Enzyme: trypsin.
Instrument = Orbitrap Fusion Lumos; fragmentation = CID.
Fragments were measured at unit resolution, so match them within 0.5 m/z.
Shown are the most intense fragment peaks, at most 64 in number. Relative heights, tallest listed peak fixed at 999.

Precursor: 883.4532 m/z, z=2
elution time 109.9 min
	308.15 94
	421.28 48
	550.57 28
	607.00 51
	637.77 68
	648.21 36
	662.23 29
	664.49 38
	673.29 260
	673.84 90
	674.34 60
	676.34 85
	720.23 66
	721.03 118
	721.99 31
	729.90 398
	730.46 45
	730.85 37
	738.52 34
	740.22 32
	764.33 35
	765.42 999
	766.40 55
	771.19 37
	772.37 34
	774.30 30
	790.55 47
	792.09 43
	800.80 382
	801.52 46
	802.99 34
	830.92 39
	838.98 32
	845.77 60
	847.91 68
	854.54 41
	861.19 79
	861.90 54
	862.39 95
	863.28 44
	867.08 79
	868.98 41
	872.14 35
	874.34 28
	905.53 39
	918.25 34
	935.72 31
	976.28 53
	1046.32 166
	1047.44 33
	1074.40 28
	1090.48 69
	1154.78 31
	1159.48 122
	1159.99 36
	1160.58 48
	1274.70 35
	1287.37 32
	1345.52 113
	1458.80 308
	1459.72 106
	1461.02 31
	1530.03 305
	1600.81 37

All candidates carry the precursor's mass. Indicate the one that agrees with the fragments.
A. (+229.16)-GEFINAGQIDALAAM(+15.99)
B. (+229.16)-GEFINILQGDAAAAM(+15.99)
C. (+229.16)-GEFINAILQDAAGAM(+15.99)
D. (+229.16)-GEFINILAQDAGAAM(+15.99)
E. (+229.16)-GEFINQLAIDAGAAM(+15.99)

Choice A ((+229.16)-GEFINAGQIDALAAM(+15.99)).

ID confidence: near certain, 99%
Assignments:
b12	1458.80
b13	1530.03
b8	1046.32
b9	1159.48
b11	1345.52
b12+i	1459.72
y3	308.15
b4	676.34
y11	1090.48
y7	720.23
y4	421.28
b5	790.55
y9	905.53
b14	1600.81
a4	648.21
b10	1274.70
b7	918.25
b8+i	1047.44